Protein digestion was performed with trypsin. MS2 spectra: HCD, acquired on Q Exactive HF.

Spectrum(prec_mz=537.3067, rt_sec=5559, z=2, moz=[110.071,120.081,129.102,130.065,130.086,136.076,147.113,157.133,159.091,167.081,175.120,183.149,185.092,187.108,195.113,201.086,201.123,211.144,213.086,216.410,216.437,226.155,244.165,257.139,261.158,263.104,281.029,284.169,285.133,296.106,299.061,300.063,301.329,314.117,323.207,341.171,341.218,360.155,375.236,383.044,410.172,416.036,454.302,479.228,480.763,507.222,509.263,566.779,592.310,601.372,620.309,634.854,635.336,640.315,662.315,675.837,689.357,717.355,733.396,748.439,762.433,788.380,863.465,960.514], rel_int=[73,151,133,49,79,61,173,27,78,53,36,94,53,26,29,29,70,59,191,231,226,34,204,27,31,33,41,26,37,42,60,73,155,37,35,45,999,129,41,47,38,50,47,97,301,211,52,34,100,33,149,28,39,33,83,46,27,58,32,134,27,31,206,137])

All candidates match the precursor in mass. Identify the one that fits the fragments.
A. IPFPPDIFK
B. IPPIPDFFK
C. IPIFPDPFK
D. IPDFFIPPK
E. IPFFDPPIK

D
Counting the matched b and y ions gives 5 for A, 5 for B, 5 for C, 12 for D and 8 for E.

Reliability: 99%
Identified fragments:
120.081  immonium F
129.102  y1-H2O
130.086  y1-NH3
147.113  y1
183.149  a2
185.092  internal-PD-CO
195.113  internal-PP
211.144  b2
213.086  internal-PD
226.155  y2-H2O
244.165  y2
261.158  internal-FI
263.104  internal-DF
323.207  y3-H2O
341.218  y3
360.155  internal-PDF
410.172  internal-DFF
454.302  y4
480.763  y8^2
507.222  internal-PDFF
592.310  a5
601.372  y5
620.309  b5
717.355  internal-PDFFIP
733.396  b6
748.439  y6
863.465  y7
960.514  y8